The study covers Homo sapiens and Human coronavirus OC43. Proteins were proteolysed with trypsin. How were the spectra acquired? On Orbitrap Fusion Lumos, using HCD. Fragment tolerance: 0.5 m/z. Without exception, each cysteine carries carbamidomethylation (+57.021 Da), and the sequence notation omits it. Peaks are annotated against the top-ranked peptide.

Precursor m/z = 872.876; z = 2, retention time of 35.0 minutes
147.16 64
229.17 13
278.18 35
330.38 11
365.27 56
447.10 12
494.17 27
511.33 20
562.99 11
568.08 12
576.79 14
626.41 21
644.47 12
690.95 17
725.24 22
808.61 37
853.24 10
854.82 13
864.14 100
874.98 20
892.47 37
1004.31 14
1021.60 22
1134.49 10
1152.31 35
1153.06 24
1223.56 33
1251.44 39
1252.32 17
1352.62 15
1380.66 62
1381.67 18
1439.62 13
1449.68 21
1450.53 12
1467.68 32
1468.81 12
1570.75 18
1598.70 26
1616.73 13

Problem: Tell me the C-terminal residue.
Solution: Lysine, i.e. K.

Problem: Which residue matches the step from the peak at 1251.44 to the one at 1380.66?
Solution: A difference of 129.22 is observed; it matches glutamate (E), residue mass 129.04.

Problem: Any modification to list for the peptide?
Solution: The answer is no.

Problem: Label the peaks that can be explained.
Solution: y1 +K 147.16 | y2 +M 278.18 | y3 +S 365.27 | y4 +E 494.17 | y10 2+ 644.47 | y13 2+ +QAE 808.61 | b7 892.47 | b8 +E 1021.60 | b8 2+ 511.33 | b9 2+ +M 576.79 | b10 +V 1251.44 | b10 2+ 626.41 | b11 +E 1380.66 | b11 2+ 690.95 | b12 +S 1467.68 | b13 +M 1598.70 | b9-H2O 1134.49 | b12-H2O 1449.68 | a10 1223.56 | a11 1352.62 | a12 1439.62 | a13 1570.75 | prec-H2O 2+ 864.14 | b10 M+1 1252.32 | b11 M+1 1381.67 | b12-H2O M+1 1450.53 | b12 M+1 1468.81

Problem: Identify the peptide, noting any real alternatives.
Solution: EQAERYDEMVESMK
Assignment confidence: confident, 99%
Alternative assignments: none close

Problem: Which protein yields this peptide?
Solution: 14-3-3 protein epsilon (YWHAE, P62258, Homo sapiens), residues 15 to 28.

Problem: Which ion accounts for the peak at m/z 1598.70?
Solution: The annotation at m/z 1598.70 is b13, which stands for the first 13 residues (EQAERYDEMVESM), charge 1+.